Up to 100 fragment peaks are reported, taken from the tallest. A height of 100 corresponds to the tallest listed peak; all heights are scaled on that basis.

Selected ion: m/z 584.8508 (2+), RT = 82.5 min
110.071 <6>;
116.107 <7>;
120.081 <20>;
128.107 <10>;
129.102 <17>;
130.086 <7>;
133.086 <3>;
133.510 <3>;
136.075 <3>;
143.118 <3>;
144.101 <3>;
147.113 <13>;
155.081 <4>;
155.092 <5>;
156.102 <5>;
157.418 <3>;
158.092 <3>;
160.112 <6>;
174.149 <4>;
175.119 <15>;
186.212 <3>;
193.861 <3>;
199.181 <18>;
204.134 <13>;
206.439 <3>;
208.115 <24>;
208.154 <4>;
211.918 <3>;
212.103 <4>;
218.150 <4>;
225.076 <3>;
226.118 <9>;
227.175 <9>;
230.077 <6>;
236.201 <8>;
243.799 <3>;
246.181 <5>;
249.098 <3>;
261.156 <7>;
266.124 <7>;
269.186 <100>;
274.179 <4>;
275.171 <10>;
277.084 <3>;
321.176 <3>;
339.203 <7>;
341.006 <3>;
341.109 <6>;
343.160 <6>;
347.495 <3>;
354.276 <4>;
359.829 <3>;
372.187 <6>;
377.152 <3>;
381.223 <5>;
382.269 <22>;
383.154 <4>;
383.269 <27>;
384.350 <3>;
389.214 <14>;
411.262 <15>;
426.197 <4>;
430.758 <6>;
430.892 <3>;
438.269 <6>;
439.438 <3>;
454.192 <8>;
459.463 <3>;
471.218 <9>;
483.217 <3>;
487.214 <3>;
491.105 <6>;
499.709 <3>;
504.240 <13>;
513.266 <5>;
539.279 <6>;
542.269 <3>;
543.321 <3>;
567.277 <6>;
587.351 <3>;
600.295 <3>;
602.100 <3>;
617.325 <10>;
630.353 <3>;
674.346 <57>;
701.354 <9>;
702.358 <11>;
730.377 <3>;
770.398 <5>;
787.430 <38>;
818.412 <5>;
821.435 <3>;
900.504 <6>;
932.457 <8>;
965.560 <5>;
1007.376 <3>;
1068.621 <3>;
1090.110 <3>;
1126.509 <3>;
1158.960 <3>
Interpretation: (+42.01)-ILLLGLDNAGK (confidence 0.70); (+42.01)-ILILGLDNAGK (confidence 0.30)
Neutral mass: 1167.687 Da
Peak assignments for the first candidate: 128.107 -> a1, 129.102 -> y1-H2O, 130.086 -> y1-NH3, 147.113 -> y1, 156.102 -> b1, 199.181 -> int LL-CO, 204.134 -> y2, 227.175 -> int LL, 230.077 -> int DN, 269.186 -> b2, 275.171 -> y3, 343.160 -> int LDN, 354.276 -> a3, 372.187 -> y4-NH3, 382.269 -> b3, 389.214 -> y4, 487.214 -> y5-NH3, 504.240 -> y5, 600.295 -> y6-NH3, 617.325 -> y6, 674.346 -> y7, 770.398 -> y8-NH3, 787.430 -> y8, 965.560 -> b9

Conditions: Sample from Homo sapiens. Conditions of this sample: clinical group: histologically normal; time: adult; material: testis; extract: basic reversed-phase peptide fractionation; method: basic reversed-phase fractionation, LTQ Orbitrap Elite; fraction: 11. The enzyme used for digestion was trypsin. Fragmentation mode: HCD.